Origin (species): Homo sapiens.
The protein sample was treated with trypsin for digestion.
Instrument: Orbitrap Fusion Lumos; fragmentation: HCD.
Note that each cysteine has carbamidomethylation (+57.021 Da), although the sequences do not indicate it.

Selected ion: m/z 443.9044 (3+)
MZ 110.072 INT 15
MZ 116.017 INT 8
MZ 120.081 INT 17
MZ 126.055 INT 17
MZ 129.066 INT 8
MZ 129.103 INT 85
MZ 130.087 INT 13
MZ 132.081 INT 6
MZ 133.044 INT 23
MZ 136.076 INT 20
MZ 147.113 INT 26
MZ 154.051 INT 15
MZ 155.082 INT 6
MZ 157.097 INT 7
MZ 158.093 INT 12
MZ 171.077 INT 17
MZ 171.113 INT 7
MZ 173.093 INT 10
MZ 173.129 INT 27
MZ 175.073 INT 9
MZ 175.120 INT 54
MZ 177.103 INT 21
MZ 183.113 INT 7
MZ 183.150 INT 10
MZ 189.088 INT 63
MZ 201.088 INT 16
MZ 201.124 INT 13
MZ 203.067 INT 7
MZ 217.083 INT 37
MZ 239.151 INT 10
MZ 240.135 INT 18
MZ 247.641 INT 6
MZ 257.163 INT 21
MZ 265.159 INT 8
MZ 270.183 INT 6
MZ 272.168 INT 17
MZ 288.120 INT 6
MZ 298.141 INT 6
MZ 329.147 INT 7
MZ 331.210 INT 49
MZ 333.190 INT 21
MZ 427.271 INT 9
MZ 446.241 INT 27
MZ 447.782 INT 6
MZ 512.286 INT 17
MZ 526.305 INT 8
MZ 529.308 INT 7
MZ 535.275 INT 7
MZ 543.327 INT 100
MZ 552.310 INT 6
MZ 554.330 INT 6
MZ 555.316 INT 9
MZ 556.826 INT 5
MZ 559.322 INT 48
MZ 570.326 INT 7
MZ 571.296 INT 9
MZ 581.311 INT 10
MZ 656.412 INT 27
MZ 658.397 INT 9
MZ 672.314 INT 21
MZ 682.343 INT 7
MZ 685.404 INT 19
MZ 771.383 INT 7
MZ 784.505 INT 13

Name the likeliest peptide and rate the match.
KPASQCVLDGVR (confidence 99%)

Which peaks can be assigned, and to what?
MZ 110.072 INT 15 ?
MZ 116.017 INT 8 ?
MZ 120.081 INT 17 ?
MZ 126.055 INT 17 ?
MZ 129.066 INT 8 ?
MZ 129.103 INT 85 ?
MZ 130.087 INT 13 ?
MZ 132.081 INT 6 ?
MZ 133.044 INT 23 imm. C(cam)
MZ 136.076 INT 20 ?
MZ 147.113 INT 26 ?
MZ 154.051 INT 15 ?
MZ 155.082 INT 6 ?
MZ 157.097 INT 7 ?
MZ 158.093 INT 12 y1-NH3
MZ 171.077 INT 17 ?
MZ 171.113 INT 7 ?
MZ 173.093 INT 10 ?
MZ 173.129 INT 27 ?
MZ 175.073 INT 9 ?
MZ 175.120 INT 54 y1
MZ 177.103 INT 21 ?
MZ 183.113 INT 7 ?
MZ 183.150 INT 10 ?
MZ 189.088 INT 63 ?
MZ 201.088 INT 16 ?
MZ 201.124 INT 13 ?
MZ 203.067 INT 7 ?
MZ 217.083 INT 37 ?
MZ 239.151 INT 10 ?
MZ 240.135 INT 18 ?
MZ 247.641 INT 6 b5-H2O^2
MZ 257.163 INT 21 y2-NH3
MZ 265.159 INT 8 ?
MZ 270.183 INT 6 ?
MZ 272.168 INT 17 ?
MZ 288.120 INT 6 ?
MZ 298.141 INT 6 ?
MZ 329.147 INT 7 ?
MZ 331.210 INT 49 y3
MZ 333.190 INT 21 ?
MZ 427.271 INT 9 ?
MZ 446.241 INT 27 y4
MZ 447.782 INT 6 ?
MZ 512.286 INT 17 b5
MZ 526.305 INT 8 ?
MZ 529.308 INT 7 ?
MZ 535.275 INT 7 ?
MZ 543.327 INT 100 ?
MZ 552.310 INT 6 ?
MZ 554.330 INT 6 ?
MZ 555.316 INT 9 ?
MZ 556.826 INT 5 ?
MZ 559.322 INT 48 y5
MZ 570.326 INT 7 ?
MZ 571.296 INT 9 ?
MZ 581.311 INT 10 ?
MZ 656.412 INT 27 ?
MZ 658.397 INT 9 y6
MZ 672.314 INT 21 b6
MZ 682.343 INT 7 ?
MZ 685.404 INT 19 ?
MZ 771.383 INT 7 b7
MZ 784.505 INT 13 ?